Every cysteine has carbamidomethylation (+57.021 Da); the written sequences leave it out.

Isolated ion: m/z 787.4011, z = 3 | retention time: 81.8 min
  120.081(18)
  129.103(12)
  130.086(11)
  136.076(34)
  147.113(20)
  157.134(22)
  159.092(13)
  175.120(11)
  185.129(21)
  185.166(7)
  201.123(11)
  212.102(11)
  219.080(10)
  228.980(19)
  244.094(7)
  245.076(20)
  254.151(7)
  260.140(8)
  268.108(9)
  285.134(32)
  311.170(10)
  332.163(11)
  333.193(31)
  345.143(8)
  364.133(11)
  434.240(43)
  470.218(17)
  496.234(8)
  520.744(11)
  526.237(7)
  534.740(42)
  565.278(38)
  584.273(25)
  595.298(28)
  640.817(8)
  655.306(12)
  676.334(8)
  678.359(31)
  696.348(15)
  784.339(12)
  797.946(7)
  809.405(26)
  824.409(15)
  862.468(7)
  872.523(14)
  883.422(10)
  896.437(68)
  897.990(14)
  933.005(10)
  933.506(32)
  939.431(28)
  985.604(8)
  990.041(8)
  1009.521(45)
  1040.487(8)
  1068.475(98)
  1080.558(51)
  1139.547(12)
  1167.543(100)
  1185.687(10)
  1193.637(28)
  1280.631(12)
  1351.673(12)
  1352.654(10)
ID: FHPNVTQDEVIALSMIMTWK 0.99
PTMs: none | Formula: C107H166N26O30S2 | Monoisotopic mass: 2359.1705 Da | Intensity explained: 79% | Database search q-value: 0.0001
Assignments: 120.081 (imm F); 129.103 (y1-H2O); 130.086 (y1-NH3); 147.113 (y1); 157.134 (IA-CO internal); 159.092 (imm W); 185.129 (IA internal); 201.123 (VT internal); 212.102 (PN internal); 219.080 (SM internal); 244.094 (QD internal); 245.076 (DE internal); 285.134 (b2); 311.170 (PNV internal); 332.163 (LSM internal); 333.193 (y2); 345.143 (TQD internal); 434.240 (y3); 470.218 (b8++); 496.234 (b4); 534.740 (b9++); 565.278 (y4); 584.273 (b10++); 595.298 (b5); 640.817 (b11++); 655.306 (PNVTQD internal); 676.334 (b12++); 678.359 (y5); 696.348 (b6); 809.405 (y6); 824.409 (b7); 896.437 (y7); 939.431 (b8); 1009.521 (y8); 1068.475 (b9); 1080.558 (y9); 1139.547 (a10); 1167.543 (b10); 1193.637 (y10); 1280.631 (b11); 1351.673 (b12)

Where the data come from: Experimental condition: organism: Metallosphaera javensis; material: whole cells; treatment: none (host monoculture). Protein cleavage by trypsin. For these measurements the instrument was Orbitrap Exploris 480 and fragmentation was done by HCD.